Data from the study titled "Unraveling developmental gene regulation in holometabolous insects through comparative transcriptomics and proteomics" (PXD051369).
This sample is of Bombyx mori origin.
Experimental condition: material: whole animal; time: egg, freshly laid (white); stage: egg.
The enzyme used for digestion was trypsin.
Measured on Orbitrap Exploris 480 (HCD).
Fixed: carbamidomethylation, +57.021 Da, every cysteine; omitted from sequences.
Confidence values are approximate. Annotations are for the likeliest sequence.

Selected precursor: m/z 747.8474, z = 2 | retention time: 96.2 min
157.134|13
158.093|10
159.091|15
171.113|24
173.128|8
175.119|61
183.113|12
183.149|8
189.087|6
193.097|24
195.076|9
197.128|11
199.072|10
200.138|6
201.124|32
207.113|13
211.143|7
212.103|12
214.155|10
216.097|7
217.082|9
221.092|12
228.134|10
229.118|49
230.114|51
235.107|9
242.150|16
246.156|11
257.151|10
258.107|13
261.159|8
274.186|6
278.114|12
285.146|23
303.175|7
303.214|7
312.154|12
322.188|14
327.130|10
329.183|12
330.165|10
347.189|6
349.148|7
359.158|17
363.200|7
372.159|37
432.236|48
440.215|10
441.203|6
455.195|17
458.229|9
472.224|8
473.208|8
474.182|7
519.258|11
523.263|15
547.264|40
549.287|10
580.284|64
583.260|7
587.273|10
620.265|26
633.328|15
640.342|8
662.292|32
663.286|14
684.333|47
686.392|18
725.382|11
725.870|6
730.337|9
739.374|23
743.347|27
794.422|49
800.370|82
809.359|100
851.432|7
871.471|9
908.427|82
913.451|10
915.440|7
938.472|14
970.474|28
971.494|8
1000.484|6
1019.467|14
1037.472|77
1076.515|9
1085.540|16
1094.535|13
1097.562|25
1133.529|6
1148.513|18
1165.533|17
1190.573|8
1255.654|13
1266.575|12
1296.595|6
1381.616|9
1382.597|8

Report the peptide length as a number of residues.
It contains 12 residues.

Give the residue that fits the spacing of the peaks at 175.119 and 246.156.
The gap is 71.037, which matches alanine (A), residue mass 71.037.

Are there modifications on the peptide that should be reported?
No, there is none to report.

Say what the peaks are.
175.119,y1 +R
246.156,y2 +A
432.236,y3 +W
547.264,y4 +D
662.292,y5 +D
809.359,y6 +F
908.427,y7 +V
1037.472,y8 +E
1165.533,y9 +Q
583.260,y9^2+
1266.575,y10 +T
1381.616,y11 +D
229.118,b2 +LD
330.165,b3 +T
458.229,b4 +Q
587.273,b5 +E
158.093,y1-NH3
1019.467,y8-H2O
1148.513,y9-NH3
312.154,b3-H2O
440.215,b4-H2O
441.203,b4-NH3
201.124,a2
359.158,internal-TQE
474.182,internal-DTQE
159.091,imm. W

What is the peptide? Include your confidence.
LDTQEVFDDWAR
Probability: 99%
Lower-ranked matches: n/a